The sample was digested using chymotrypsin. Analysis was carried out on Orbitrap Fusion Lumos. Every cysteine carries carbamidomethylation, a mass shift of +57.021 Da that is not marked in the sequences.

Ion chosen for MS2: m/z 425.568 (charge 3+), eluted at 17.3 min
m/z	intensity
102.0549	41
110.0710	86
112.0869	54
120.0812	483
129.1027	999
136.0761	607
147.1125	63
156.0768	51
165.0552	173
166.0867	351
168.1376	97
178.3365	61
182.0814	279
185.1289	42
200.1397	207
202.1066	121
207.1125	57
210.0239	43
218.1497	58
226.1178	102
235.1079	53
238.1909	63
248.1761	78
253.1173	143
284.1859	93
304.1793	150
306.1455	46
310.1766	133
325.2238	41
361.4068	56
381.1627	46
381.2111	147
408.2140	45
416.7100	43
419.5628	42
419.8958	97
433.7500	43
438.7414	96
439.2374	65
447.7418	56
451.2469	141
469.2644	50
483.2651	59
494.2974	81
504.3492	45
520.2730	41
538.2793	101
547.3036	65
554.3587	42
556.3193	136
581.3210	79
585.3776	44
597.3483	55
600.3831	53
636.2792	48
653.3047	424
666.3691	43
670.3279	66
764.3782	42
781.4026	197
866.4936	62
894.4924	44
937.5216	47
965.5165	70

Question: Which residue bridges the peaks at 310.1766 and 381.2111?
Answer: For a gap of 71.0345, the match is alanine (A), with residue mass 71.0371.

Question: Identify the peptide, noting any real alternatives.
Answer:
1. RFFSDKIAKY | very strong

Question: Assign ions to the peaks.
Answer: 182.0814 y1 | 310.1766 y2 | 381.2111 y3 | 494.2974 y4 | 304.1793 b2 | 451.2469 b3 | 538.2793 b4 | 653.3047 b5 | 781.4026 b6 | 894.4924 b7 | 447.7418 b7 2+ | 965.5165 b8 | 483.2651 b8 2+ | 547.3036 b9 2+ | 520.2730 b4-H2O | 636.2792 b5-NH3 | 764.3782 b6-NH3 | 438.7414 b7-H2O 2+ | 439.2374 b7-NH3 2+ | 866.4936 a7 | 937.5216 a8 | 419.5628 precursor-H2O 3+ | 419.8958 precursor-NH3 3+ | 185.1289 int. IA | 200.1397 int. AK | 207.1125 int. FS-CO | 235.1079 int. FS | 112.0869 imm. R-NH3 | 120.0812 imm. F | 136.0761 imm. Y